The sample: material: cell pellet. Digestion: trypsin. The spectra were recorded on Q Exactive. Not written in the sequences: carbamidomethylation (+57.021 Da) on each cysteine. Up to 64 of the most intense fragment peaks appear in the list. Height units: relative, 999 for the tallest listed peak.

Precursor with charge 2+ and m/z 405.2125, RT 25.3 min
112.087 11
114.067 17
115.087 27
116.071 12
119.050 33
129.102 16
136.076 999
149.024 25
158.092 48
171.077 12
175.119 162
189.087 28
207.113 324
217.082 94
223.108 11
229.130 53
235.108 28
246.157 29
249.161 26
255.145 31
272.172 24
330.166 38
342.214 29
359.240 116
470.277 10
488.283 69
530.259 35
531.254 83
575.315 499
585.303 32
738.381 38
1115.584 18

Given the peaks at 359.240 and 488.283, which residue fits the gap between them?
The separation is 129.043, consistent with glutamate (E) at residue mass 129.043.

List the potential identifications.
AYSELAR [0.99]

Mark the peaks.
112.087 imm R-NH3, 136.076 imm Y, 158.092 y1-NH3, 175.119 y1, 189.087 int SE-CO, 207.113 a2, 217.082 int SE, 229.130 y2-NH3, 235.108 b2, 246.157 y2, 330.166 int SEL, 342.214 y3-NH3, 359.240 y3, 470.277 y4-H2O, 488.283 y4, 575.315 y5, 738.381 y6

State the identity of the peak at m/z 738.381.
At m/z 738.381 the ion is y6, which denotes the last 6 residues (YSELAR), charge 1+.

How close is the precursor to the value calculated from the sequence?
The computed m/z is 405.2112; the error is therefore +3.1 ppm.

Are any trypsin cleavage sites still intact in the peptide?
Zero.

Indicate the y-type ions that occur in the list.
y1, y2, y3, y4, y5 and y6.